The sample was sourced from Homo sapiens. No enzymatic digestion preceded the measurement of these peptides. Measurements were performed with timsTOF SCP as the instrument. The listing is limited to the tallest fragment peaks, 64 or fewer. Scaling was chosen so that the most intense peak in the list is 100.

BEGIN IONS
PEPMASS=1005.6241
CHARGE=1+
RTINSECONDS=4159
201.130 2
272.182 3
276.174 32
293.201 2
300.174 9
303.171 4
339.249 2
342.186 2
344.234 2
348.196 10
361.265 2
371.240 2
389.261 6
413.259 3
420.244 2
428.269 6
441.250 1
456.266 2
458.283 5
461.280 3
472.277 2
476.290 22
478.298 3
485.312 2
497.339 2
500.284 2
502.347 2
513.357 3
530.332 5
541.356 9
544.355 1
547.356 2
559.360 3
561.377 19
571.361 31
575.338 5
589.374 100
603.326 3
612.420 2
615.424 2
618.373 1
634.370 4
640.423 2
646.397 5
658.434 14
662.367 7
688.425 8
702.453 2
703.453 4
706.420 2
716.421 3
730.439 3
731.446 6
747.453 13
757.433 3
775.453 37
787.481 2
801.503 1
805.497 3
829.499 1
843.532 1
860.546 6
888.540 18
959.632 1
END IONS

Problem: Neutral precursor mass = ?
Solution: Result 1004.617 Da; calc: (m/z − 1.00728) × 1.

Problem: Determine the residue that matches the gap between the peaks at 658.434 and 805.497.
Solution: The two peaks differ by 147.063; this matches phenylalanine (F), residue mass 147.068.

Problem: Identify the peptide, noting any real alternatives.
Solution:
  SLFKIWLV: 99%

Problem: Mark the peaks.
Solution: {"272.182": "int IW-CO", "276.174": "int FK", "300.174": "int IW", "348.196": "b3", "389.261": "int LFK", "413.259": "int IWL", "428.269": "int KIW", "458.283": "b4-H2O", "476.290": "b4", "502.347": "int LFKI", "530.332": "y4", "541.356": "int KIWL", "561.377": "a5", "571.361": "b5-H2O", "575.338": "int FKIW", "589.374": "b5", "658.434": "y5", "747.453": "a6", "757.433": "b6-H2O", "775.453": "b6", "805.497": "y6", "860.546": "a7", "888.540": "b7"}

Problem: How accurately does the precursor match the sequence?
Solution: The calculated m/z equals 1005.6132; accordingly, the error equals +10.9 ppm.

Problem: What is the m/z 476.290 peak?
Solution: m/z 476.290 is due to b4, that is, the first 4 residues (SLFK), charge 1+.

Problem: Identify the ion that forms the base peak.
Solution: The ion observed at m/z 589.374 is b5. It represents the first 5 residues (SLFKI), charge 1+.